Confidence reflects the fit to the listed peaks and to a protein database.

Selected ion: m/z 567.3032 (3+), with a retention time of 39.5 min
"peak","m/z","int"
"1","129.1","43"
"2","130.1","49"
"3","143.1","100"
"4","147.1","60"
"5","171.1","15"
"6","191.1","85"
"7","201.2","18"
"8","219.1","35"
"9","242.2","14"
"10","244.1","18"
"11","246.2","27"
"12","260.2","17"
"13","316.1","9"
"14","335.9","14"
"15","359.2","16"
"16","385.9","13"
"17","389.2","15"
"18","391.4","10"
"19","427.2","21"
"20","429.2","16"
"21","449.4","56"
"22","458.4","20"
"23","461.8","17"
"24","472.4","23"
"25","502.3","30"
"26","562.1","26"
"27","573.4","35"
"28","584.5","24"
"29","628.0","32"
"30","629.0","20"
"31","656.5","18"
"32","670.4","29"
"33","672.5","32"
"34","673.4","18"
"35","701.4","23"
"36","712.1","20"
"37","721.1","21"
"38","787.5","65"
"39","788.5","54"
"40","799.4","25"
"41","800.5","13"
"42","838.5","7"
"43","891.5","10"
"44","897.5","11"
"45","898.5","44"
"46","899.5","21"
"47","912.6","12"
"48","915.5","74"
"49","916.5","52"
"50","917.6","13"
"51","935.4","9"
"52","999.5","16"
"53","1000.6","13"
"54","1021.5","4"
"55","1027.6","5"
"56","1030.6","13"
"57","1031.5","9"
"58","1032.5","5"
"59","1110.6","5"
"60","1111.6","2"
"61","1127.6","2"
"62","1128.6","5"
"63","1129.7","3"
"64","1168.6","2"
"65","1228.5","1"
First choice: RMTIAQSLEHSWIK (almost certain, 99%)
PTMs: none; Chemical formula: C75H122N22O21S; Mass error: +0.1 ppm; Matched intensity: 37%; Cleavages seen: 11 of 13; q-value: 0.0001; Protein's organism: Mus musculus; Measured neutral mass: 1698.888 Da; Order not shown by the fragments: R1-T3
Labelled peaks:
147.1 → y1
130.1 → y1-NH3
129.1 → a1 or y1-H2O
573.4 → b5
628.0 → b11++
502.3 → b4
670.4 → y5
799.4 → y6
584.5 → b10++
701.4 → b6
721.1 → b12++
656.5 → y11++
260.2 → y2
429.2 → y3-NH3
999.5 → y8
389.2 → b3
242.2 → y2-H2O
335.9 → y5++
1030.6 → b9
800.5 → y6 M+1
1000.6 → y8 M+1
385.9 → b7-H2O++
912.6 → y7
1031.5 → b9 M+1
1110.6 → y9-NH3
1127.6 → y9
1111.6 → y9-NH3 M+1

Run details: The biological source of the sample is Mus musculus. Conditions of this sample: strain: TX1072 female embryonic stem cell line or derived clone; material: embryonic stem cell nuclear extract; extract: anti-FLAG immunoprecipitation, on-bead digest. Digestion enzyme: trypsin. Measured on Orbitrap Fusion (HCD). Fragment tolerance: 0.5 m/z.